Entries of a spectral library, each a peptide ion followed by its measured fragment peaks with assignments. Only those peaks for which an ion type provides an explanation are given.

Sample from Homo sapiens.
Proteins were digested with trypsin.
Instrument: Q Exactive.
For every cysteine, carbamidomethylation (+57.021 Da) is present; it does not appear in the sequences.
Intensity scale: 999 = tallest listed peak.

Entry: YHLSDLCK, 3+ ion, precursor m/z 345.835
110.071	467	immonium H
130.084	340	y1-NH3
133.044	233	immonium C(cam)
136.076	565	immonium Y
273.135	167	a2
301.130	999	b2
307.144	756	y2
414.214	381	b3
420.229	166	y3
453.210	99	int. HLSD
483.234	95	b4-H2O
616.273	199	b5
Estimated confidence: 0.95